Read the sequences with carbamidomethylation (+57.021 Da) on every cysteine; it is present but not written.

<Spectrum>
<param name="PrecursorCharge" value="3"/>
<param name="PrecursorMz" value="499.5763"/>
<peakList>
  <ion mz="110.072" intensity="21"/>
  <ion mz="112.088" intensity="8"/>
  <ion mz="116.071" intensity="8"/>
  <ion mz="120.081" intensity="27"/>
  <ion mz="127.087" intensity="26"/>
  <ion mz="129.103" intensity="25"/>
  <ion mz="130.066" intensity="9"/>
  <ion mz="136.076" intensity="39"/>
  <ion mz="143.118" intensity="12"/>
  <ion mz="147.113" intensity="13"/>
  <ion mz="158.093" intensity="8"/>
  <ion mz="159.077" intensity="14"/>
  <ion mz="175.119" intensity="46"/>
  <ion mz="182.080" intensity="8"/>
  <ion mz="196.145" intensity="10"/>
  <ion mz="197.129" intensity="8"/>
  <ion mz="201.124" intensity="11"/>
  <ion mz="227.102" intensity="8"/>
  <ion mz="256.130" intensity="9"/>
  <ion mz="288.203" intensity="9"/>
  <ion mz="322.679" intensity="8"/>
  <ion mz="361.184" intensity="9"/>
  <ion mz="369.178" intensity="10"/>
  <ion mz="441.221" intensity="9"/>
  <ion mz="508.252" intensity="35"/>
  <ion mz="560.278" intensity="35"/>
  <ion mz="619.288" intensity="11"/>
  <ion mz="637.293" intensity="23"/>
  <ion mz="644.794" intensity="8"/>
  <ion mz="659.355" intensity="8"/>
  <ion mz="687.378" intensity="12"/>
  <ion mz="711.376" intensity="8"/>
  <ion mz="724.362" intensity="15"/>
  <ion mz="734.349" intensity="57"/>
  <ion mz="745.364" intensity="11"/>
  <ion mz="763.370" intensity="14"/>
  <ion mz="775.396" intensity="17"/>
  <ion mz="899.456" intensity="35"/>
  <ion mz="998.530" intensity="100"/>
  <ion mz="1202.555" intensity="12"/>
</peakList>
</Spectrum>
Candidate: KRFDESPEFADR (prob. 0.90)
Mods: none; Molecular formula: C65H97N19O22; Theoretical neutral mass: 1495.7056 Da; Mass error: +1.0 ppm; Explained intensity: 33%; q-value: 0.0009; Taxon: Pseudomonas aeruginosa; Precursor neutral mass: 1495.707 Da; Residues the ladder does not order: K1-S6, A10-D11
Peak annotations: immonium R-NH3 (112.088), immonium F (120.081), y1-NH3 (158.093), y1 (175.119), y3 (361.184), y4 (508.252), y5-H2O (619.288), y5 (637.293), y6 (734.349), b6-H2O (745.364), b6 (763.370)

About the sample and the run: Source species: Pseudomonas aeruginosa BWHPSA046. Digestion of the proteins employed trypsin. The spectra were recorded on Q Exactive Plus. Note that fragments of known charge are reported as if singly charged.